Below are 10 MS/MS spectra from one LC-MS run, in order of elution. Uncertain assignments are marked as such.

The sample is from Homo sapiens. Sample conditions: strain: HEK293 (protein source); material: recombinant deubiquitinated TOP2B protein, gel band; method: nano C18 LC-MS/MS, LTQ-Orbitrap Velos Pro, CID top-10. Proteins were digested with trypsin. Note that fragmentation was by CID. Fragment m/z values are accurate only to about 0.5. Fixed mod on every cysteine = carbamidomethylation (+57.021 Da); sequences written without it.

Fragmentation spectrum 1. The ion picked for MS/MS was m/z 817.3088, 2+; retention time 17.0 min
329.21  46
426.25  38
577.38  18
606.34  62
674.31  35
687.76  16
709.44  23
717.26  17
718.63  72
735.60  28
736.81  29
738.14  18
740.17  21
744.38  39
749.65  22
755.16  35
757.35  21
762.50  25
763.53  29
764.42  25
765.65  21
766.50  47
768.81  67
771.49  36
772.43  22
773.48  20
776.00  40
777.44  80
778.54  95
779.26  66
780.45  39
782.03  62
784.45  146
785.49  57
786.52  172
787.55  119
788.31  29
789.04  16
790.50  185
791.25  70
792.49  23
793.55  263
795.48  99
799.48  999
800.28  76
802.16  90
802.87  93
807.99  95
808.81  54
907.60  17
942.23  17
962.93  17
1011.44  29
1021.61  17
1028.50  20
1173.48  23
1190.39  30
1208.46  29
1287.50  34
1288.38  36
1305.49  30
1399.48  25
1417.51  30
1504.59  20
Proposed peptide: unknown

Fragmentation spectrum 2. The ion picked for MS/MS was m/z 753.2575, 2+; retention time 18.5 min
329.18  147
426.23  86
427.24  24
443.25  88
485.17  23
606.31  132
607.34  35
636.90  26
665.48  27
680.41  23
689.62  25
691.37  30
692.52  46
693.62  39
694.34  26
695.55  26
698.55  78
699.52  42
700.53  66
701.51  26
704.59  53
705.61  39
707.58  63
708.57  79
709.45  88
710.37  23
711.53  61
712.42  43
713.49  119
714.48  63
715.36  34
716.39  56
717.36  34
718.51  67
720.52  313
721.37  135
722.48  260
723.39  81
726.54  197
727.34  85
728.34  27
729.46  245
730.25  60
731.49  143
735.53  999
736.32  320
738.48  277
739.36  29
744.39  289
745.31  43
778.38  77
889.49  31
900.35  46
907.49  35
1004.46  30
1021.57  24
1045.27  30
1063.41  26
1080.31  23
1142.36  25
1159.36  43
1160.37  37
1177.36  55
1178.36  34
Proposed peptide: ASGSENEGDYNPGR with an iron(III) ion in place of three protons (+52.911 Da) (unlocalised)
Estimated probability: 0.90
Explained peaks:
329.18 y3
426.23 y4-NH3
427.24 y4-NH3 isotope
443.25 y4
485.17 b5
606.31 y5
607.34 y5 isotope
721.37 y6
744.39 prec-H2O^2
778.38 y7
889.49 y8-H2O
900.35 b9
907.49 y8
1004.46 y9-NH3
1021.57 y9
1045.27 b10-H2O
1063.41 b10
1159.36 b11-H2O
1177.36 b11
1178.36 b11 isotope

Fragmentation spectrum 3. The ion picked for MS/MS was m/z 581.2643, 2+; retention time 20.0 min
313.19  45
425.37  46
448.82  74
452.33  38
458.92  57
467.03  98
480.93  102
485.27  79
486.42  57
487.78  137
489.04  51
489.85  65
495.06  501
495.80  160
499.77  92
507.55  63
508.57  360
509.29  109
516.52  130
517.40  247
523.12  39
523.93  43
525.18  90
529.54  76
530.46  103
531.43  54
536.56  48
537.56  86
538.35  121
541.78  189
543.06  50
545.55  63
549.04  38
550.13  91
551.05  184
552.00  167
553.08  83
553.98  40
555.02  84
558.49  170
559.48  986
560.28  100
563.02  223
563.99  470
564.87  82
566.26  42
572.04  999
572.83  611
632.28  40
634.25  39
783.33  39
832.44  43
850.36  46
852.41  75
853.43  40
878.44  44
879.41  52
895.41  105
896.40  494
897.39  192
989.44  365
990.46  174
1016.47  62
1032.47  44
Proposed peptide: unidentified

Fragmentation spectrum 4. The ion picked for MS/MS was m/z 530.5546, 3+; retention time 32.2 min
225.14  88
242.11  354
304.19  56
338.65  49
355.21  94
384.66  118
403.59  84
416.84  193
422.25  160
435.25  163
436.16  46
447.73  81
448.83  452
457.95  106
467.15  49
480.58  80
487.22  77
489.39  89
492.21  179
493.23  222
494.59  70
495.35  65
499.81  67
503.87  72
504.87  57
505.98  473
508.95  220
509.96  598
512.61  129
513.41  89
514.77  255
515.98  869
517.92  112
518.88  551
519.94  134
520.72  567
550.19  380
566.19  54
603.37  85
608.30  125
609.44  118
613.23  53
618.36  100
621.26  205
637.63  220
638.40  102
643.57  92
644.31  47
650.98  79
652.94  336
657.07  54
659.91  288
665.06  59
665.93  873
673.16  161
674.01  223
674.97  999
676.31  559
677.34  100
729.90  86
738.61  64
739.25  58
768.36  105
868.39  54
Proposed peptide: none found

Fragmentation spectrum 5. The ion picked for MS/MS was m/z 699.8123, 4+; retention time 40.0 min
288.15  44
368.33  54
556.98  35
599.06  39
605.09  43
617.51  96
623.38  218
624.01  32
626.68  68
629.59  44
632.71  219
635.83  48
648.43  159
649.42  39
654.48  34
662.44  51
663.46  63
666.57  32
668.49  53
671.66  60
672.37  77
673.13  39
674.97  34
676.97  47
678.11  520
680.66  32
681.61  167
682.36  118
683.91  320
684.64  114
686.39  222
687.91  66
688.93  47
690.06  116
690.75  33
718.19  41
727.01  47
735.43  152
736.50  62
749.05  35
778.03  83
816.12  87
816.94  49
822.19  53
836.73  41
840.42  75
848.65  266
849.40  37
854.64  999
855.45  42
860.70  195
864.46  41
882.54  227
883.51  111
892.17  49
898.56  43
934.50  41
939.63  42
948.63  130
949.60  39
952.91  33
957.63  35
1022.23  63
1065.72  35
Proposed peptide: SEDDSAKFDSNEEDSASVFSPSFGLK selected as M+1
Estimated probability: 0.90
Explained peaks:
648.43 y6
649.42 y6 isotope
735.43 y7
736.50 y7 isotope
848.65 y16-H2O^2
854.64 y24-H2O^3
860.70 y24^3
882.54 y8
883.51 y8 isotope
948.63 b18-H2O^2
957.63 b18^2

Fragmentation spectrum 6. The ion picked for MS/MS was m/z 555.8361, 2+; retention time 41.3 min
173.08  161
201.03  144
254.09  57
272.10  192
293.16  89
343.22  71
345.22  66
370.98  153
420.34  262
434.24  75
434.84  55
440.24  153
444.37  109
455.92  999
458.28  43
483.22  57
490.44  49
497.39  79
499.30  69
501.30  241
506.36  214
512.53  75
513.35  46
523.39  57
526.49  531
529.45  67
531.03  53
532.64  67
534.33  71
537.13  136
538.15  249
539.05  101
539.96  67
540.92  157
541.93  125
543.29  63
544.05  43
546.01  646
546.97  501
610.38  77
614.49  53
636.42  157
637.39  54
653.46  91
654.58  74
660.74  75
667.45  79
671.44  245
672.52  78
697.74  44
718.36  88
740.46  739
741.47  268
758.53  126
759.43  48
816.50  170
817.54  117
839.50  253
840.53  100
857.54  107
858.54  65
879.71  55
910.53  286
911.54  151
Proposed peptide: SLAVS(-h2o)GLGVIGR
Estimated probability: 0.90
Explained peaks:
173.08 a2
201.03 b2
254.09 b3-H2O
272.10 b3
343.22 a4
345.22 y3
370.98 y8^2
420.34 y9^2
440.24 b5
444.37 y4
455.92 y10^2
483.22 y5-H2O
497.39 b6
501.30 y5
610.38 b7
614.49 y6
667.45 b8
671.44 y7
672.52 y7 isotope
740.46 y8
741.47 y8 isotope
839.50 y9
840.53 y9 isotope
910.53 y10
911.54 y10 isotope

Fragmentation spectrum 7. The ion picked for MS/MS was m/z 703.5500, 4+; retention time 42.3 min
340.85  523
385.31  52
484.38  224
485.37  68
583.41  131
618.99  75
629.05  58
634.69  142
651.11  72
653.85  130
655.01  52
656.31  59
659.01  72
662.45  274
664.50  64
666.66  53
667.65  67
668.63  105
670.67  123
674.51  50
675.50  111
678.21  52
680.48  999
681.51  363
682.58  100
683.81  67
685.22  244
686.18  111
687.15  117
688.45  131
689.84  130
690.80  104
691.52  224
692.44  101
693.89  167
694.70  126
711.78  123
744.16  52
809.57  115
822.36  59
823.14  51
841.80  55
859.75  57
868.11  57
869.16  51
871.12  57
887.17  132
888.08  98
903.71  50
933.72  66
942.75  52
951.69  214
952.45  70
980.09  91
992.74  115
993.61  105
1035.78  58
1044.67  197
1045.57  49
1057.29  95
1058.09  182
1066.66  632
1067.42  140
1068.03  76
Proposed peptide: unidentified

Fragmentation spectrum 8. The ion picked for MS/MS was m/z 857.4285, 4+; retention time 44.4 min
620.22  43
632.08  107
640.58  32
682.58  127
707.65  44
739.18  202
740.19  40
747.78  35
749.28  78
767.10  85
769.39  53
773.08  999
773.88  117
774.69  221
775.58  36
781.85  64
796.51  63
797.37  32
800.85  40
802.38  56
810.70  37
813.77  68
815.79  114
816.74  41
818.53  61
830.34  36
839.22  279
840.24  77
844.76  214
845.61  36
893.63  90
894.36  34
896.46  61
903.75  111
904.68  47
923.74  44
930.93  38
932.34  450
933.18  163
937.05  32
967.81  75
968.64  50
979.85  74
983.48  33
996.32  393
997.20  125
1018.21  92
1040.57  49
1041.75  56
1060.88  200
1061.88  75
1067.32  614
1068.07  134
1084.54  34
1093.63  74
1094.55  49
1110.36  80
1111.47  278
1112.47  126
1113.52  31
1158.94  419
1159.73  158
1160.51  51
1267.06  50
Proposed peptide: VEFDEEFSGAPVEGAGEEALTPSVPIN(deam)KGPKPK
Estimated probability: 0.85
Explained peaks:
620.22 b5
632.08 y12^2
682.58 y13^2
739.18 y14^2
749.28 b6
769.39 y7
773.08 y23^3
774.69 y15^2
815.79 y25^3
839.22 y16^2
844.76 y26^3
893.63 y27^3
896.46 b7
903.75 y17^2
932.34 y18^2
983.48 b8
996.32 y20^2
1018.21 y30^3
1067.32 y31^3
1111.47 b10
1112.47 b10 isotope
1158.94 y23^2

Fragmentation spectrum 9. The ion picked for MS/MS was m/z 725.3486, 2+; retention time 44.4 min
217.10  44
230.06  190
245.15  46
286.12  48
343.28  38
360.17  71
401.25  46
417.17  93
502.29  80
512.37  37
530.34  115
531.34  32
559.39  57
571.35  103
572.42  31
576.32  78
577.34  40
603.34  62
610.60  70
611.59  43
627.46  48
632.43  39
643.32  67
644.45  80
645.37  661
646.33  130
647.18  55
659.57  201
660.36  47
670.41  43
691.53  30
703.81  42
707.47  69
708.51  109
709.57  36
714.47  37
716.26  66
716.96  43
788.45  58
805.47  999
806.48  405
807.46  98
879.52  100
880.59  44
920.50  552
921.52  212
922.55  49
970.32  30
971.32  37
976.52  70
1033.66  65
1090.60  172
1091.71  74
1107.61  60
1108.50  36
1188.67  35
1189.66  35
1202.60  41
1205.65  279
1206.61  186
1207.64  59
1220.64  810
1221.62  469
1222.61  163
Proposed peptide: MLDGLDPHPMLPN
Estimated probability: 0.99
Termini: one end was not made by the enzyme
Explained peaks:
217.10 a2
230.06 y2
245.15 b2
343.28 y3
360.17 b3
417.17 b4
502.29 a5
512.37 b5-H2O
530.34 b5
531.34 b5 isotope
571.35 y5
572.42 y5 isotope
603.34 y11^2
627.46 b6-H2O
645.37 b6
646.33 b6 isotope
659.57 b12^2
708.51 y6
709.57 y6 isotope
788.45 y7-NH3
805.47 y7
806.48 y7 isotope
879.52 b8
880.59 b8 isotope
920.50 y8
921.52 y8 isotope
976.52 b9
1033.66 y9
1090.60 y10
1091.71 y10 isotope
1107.61 b10
1108.50 b10 isotope
1188.67 y11-NH3
1202.60 b11-H2O
1205.65 y11
1206.61 y11 isotope
1220.64 b11
1221.62 b11 isotope

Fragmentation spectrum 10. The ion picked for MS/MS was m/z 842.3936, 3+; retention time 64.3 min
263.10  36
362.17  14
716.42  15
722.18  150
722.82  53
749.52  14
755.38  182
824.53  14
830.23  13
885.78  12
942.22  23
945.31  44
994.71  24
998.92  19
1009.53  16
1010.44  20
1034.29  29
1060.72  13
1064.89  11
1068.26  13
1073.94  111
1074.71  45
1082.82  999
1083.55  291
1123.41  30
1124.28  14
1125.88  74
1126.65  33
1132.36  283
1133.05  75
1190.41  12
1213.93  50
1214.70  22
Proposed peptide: VYVPALIFGQLLTSSNYDDDEK plus a calcium ion in place of two protons (+37.947 Da), site not determined
Estimated probability: 0.40
Explained peaks:
263.10 b2
362.17 b3
942.22 y16^2
1034.29 y18^2
1073.94 y19-NH3^2 or y19-H2O^2
1082.82 y19^2
1125.88 b20^2
1132.36 y20^2
1213.93 y21^2